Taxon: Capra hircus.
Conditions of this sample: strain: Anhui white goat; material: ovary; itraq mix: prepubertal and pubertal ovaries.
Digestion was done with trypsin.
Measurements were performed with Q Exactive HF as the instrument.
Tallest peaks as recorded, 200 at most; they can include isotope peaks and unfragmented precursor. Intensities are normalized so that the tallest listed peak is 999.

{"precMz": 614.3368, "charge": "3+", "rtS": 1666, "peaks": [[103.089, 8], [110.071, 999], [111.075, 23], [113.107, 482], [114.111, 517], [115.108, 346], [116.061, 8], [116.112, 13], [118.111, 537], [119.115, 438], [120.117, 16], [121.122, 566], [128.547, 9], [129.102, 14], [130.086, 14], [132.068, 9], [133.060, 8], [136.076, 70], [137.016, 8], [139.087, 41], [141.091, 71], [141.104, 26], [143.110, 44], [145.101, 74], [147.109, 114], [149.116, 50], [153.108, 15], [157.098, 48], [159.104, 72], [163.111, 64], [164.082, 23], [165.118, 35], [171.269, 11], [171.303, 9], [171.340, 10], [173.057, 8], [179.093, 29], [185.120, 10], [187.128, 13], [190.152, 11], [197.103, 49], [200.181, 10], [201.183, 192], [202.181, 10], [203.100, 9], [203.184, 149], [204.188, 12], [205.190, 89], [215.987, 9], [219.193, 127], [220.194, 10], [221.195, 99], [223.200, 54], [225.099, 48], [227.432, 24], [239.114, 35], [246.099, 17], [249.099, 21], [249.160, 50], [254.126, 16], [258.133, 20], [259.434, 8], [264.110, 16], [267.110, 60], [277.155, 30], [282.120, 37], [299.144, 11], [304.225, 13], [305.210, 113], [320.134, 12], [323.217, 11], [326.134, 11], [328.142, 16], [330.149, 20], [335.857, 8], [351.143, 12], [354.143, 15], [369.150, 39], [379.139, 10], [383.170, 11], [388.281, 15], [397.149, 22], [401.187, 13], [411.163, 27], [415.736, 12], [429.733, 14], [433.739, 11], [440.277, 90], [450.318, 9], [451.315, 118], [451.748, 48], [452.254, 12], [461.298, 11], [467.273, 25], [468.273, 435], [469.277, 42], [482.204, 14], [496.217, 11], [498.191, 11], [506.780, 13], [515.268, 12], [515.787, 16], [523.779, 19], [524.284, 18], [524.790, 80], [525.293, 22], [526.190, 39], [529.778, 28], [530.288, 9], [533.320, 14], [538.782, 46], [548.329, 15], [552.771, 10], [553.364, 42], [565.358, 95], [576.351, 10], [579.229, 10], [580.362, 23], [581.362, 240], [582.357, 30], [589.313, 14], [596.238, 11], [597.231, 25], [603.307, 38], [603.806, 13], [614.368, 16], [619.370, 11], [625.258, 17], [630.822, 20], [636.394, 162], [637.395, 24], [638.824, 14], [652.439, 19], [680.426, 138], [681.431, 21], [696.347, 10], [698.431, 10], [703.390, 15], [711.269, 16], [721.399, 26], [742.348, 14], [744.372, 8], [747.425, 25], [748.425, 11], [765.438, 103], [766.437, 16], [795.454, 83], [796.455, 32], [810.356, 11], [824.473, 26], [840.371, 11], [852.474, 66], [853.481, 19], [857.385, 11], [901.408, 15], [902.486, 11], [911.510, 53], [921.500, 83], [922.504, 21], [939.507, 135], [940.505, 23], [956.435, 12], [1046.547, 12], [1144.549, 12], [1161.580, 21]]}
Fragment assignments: 451.315 y1; 565.358 y2; 636.394 y3; 765.438 y4; 902.486 y5; 451.748 y5 2+; 1046.547 y7; 523.779 y7 2+; 1161.580 y8; 630.822 y9 2+; 468.273 b1; 581.362 b2; 680.426 b3; 795.454 b4; 852.474 b5; 939.507 b6; 538.782 b7 2+; 603.307 b8 2+; 638.824 b9 2+; 548.329 y2-NH3; 619.370 y3-NH3; 747.425 y4-H2O; 515.268 y7-NH3 2+; 1144.549 y8-NH3; 921.500 b6-H2O; 529.778 b7-H2O 2+; 440.277 a1; 553.364 a2; 652.439 a3; 824.473 a5; 911.510 a6; 197.103 SH-CO internal; 225.099 SH internal; 239.114 HE-CO internal; 249.099 HE-H2O internal; 264.110 GSH-H2O internal; 267.110 HE internal; 282.120 GSH internal; 411.163 GSHE internal; 110.071 H immonium; 136.076 Y immonium; 305.210 whole tag; 113.107 tag reporter; 114.111 tag reporter; 115.108 tag reporter; 116.112 tag reporter; 118.111 tag reporter; 119.115 tag reporter; 120.117 tag reporter; 121.122 tag reporter; 111.075 H immonium M+1; 452.254 y5 2+ M+1; 469.277 b1 M+1; 524.284 y7 2+ M+1; 603.806 b8 2+ M+1; 637.395 y3 M+1; 681.431 b3 M+1; 748.425 y4-H2O M+1; 766.437 y4 M+1; 796.455 b4 M+1; 853.481 b5 M+1; 922.504 b6-H2O M+1; 940.505 b6 M+1
Top hit: [+304.2054]-YIVN[+0.9840]GSHEANK[+304.2054], 0.99
Mods: an iTRAQ 8-plex tag on the N-terminus, deamidation on N4 and an iTRAQ 8-plex tag on K11; Formula: C67[13C]14H129N21[15N]2O25; Bond coverage: 10 of 10; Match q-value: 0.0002; Precursor neutral mass: 1839.989 Da; Order not shown by the fragments: none